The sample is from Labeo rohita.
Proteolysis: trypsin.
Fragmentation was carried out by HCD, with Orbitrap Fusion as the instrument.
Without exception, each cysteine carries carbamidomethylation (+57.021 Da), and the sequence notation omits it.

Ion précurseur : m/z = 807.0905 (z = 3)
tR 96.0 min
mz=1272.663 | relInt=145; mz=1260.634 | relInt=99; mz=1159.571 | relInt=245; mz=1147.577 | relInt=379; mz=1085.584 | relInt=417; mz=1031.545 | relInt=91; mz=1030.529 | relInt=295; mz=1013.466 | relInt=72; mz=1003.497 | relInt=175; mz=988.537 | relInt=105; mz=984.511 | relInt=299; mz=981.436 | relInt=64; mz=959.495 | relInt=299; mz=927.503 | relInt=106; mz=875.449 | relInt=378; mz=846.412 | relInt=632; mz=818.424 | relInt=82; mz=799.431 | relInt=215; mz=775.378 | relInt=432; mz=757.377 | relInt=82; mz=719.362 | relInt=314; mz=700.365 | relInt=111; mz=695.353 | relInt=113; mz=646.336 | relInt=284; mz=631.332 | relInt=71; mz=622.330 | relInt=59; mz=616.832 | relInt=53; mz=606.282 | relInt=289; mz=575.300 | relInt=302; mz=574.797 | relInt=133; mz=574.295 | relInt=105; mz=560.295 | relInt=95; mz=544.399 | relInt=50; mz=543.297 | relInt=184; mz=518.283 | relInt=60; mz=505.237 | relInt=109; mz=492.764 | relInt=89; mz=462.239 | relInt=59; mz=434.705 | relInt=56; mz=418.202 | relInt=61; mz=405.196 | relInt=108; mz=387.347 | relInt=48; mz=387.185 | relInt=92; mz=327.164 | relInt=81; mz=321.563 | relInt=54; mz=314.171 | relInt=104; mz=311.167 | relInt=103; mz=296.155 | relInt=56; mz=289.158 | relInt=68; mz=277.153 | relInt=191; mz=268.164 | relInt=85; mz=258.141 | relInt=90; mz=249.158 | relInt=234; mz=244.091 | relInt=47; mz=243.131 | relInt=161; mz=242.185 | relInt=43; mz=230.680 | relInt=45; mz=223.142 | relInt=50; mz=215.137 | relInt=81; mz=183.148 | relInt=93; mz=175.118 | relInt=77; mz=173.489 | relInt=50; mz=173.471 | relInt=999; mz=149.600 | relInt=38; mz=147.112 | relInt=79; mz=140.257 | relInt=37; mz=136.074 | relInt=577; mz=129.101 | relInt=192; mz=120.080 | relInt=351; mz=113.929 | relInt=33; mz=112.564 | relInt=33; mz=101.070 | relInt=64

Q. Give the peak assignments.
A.
175.118 y1
289.158 y2
418.202 y3
505.237 y4
606.282 y5
719.362 y6
818.424 y7
875.449 y8
988.537 y9
1085.584 y10
543.297 y10 2+
616.832 y11 2+
277.153 b2
1003.497 b9
700.365 y13-NH3 2+
249.158 a2
268.164 int(PLG)
327.164 int(PTQ)
101.070 Imm-Q
120.080 Imm-F
136.074 Imm-Y

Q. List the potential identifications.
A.
  YILTDPTQAPSFPLGVLTSENR: confident

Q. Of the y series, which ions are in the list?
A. y1, y2, y3, y4, y5, y6, y7, y8, y9, y10 and y11.

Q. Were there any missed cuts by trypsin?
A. No site was missed.

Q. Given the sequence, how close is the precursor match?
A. m/z calculated: 807.0883. Resulting error: +2.7 ppm.